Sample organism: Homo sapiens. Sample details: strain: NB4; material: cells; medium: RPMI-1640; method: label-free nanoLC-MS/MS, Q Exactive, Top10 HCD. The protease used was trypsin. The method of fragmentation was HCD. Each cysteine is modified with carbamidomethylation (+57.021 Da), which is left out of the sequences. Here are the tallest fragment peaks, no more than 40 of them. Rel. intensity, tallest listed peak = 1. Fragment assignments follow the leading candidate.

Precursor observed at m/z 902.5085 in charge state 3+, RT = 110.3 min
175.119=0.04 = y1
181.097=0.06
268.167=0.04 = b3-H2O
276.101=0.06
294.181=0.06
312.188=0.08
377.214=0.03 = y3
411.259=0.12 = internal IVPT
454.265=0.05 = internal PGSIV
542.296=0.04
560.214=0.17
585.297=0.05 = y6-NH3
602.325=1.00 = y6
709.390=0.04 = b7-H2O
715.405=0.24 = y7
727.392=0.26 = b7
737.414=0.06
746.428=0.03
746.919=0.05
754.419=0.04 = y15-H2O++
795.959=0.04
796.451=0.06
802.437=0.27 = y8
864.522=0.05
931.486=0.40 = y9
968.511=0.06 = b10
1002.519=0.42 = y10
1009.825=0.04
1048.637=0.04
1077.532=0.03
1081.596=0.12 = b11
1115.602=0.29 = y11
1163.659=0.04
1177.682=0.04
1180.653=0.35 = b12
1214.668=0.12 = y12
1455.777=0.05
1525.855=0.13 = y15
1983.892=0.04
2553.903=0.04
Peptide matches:
#1 LTALQAQ[Deamidated]PGSIVPTLVLAESLPGATTR	55%
#2 LTALQ[Deamidated]AQPGSIVPTLVLAESLPGATTR	40%
Localization is not certain.
Protein: 4-hydroxyphenylpyruvate dioxygenase-like protein (HPDL, Q96IR7)
Protein positions: 214-240